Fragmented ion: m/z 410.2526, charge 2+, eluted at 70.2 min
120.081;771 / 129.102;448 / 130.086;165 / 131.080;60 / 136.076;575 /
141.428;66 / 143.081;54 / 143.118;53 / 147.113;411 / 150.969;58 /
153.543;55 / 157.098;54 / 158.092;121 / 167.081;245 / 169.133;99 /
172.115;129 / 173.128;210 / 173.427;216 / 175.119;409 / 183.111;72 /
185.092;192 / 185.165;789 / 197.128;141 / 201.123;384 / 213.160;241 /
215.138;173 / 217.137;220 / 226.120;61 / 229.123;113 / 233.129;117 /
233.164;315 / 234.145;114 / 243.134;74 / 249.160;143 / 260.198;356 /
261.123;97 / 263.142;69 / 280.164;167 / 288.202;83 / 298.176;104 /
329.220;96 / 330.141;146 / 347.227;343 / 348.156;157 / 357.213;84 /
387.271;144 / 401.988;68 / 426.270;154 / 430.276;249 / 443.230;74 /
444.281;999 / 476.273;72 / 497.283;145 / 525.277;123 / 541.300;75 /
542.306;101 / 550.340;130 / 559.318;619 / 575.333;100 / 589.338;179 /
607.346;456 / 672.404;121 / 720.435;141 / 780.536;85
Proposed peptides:
#1 VLYPSLK (prob. 0.99)
Mods: none
Molecular formula: C40H66N8O10
Error: +0.6 ppm
Intensity explained: 44%
Bond coverage: 6 of 6
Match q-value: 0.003
Organism: Homo sapiens
Precursor neutral mass: 818.491 Da
Order not fixed by the main ion series: none
Annotation:
| m/z | ion |
|---|---|
| 129.102 | y1-H2O |
| 130.086 | y1-NH3 |
| 136.076 | immonium Y |
| 147.113 | y1 |
| 185.165 | a2 |
| 213.160 | b2 |
| 260.198 | y2 |
| 280.164 | int. PSL-H2O |
| 298.176 | int. PSL |
| 329.220 | y3-H2O |
| 347.227 | y3 |
| 348.156 | int. YPS |
| 426.270 | y4-H2O |
| 444.281 | y4 |
| 589.338 | y5-H2O |
| 607.346 | y5 |
| 720.435 | y6 |

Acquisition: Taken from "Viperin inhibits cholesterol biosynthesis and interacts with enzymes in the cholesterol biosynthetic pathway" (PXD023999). The sample under study is from Homo sapiens. The sample: strain: HEK293T; material: cells; genotype: 3x-FLAG-viperin overexpression; treatment: anti-FLAG pull-down; extract: anti-FLAG immunoprecipitation. Proteins were cut into peptides with trypsin. Instrument and fragmentation method: Orbitrap Fusion, HCD.